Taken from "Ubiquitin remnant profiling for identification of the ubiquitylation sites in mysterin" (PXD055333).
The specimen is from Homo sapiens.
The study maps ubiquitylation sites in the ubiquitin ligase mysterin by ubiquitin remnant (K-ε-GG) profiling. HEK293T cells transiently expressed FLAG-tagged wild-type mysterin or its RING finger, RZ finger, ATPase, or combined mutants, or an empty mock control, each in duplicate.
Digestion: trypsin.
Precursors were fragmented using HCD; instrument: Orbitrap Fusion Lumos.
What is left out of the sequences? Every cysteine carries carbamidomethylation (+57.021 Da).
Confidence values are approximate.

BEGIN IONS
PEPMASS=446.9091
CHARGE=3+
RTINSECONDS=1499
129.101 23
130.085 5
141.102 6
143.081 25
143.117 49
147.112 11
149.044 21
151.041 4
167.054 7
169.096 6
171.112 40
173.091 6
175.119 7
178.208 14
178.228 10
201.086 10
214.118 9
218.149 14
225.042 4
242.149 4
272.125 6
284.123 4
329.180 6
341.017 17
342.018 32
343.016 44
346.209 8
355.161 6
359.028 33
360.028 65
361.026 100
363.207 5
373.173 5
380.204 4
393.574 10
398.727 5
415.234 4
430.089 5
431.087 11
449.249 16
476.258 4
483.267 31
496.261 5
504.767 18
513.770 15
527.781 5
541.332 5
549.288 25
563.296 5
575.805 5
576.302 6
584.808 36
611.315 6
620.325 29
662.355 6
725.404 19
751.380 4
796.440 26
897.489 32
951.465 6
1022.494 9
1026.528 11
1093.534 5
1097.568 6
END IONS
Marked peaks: 147.112 y1 +K | 218.149 y2 +A | 346.209 y3 +Q | 483.267 y4 +H | 725.404 y5 +K[GG] | 363.207 y5^2+ | 796.440 y6 +A | 398.727 y6^2+ | 897.489 y7 +T | 449.249 y7^2+ | 1026.528 y8 +E | 513.770 y8^2+ | 1097.568 y9 +A | 549.288 y9^2+ | 584.808 y10^2+ +A | 620.325 y11^2+ +A | 171.112 b2 +VA | 242.149 b3 +A | 129.101 y1-H2O | 130.085 y1-NH3 | 329.180 y3-NH3 | 504.767 y8-H2O^2+ | 575.805 y10-H2O^2+ | 611.315 y11-H2O^2+ | 143.117 a2 | 143.081 int AA | 173.091 int TA | 201.086 int AE | 214.118 int AAA | 272.125 int AAE | 373.173 int AAET | 380.204 int K[GG]H | 576.302 y10-H2O^2+ iso1
Likeliest peptide: VAAAETAK[GG]HQAK
Certainty: high
Not ruled out: nothing close
Modifications: a diglycine remnant of ubiquitin on K8; Precursor error: +0.2 ppm; Cleavages seen: 11 of 11; Precursor neutral mass: 1337.705 Da; Residues the ladder does not order: none